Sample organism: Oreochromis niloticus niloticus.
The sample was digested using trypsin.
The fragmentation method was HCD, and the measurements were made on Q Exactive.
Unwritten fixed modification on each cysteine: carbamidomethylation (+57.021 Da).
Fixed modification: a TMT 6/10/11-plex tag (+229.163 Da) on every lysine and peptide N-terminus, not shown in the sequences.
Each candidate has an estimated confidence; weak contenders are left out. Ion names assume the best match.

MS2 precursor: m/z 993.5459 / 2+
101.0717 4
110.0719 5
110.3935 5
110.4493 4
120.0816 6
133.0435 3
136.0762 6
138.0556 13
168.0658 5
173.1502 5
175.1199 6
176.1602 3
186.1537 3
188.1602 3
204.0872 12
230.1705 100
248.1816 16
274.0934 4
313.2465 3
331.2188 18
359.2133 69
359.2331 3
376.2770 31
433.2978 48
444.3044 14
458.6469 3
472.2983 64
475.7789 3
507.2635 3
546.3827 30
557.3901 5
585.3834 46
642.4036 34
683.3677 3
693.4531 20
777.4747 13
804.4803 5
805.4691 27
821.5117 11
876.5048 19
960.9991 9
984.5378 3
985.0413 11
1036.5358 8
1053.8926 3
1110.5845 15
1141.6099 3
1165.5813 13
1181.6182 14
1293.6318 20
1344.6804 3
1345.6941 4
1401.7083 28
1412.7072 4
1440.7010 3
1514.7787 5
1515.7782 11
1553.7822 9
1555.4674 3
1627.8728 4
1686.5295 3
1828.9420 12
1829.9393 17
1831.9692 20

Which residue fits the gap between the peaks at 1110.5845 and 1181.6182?
They sit 71.0337 apart, and that matches alanine (A) (residue mass 71.0371).

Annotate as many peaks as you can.
376.2770 (y1); 433.2978 (y2); 546.3827 (y3); 693.4531 (y4); 821.5117 (y5); 475.7789 (y6^2); 1110.5845 (y7); 1181.6182 (y8); 1344.6804 (y9); 1401.7083 (y10); 1514.7787 (y11); 1627.8728 (y12); 359.2133 (b1); 472.2983 (b2); 585.3834 (b3); 642.4036 (b4); 805.4691 (b5); 876.5048 (b6); 1036.5358 (b7); 1165.5813 (b8); 1293.6318 (b9); 1440.7010 (b10); 1553.7822 (b11); 804.4803 (y5-17); 331.2188 (a1); 444.3044 (a2); 557.3901 (a3); 777.4747 (a5); 1412.7072 (a10); 984.5378 (p-18^2); 985.0413 (p-17^2); 101.0717 (imm Q); 120.0816 (imm F); 133.0435 (imm C(cam)); 136.0762 (imm Y); 230.1705 (tag ion); 1345.6941 (y9+i)

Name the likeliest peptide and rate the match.
ELLGYACEQFLGK
Conf.: 99%

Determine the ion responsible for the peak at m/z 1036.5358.
m/z 1036.5358, ion b7, the first 7 residues (ELLGYAC), charge 1+.

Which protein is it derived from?
Flotillin (FLOT2, A0A669EI45), residues 117 to 129.

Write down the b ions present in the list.
b1, b2, b3, b4, b5, b6, b7, b8, b9, b10 and b11.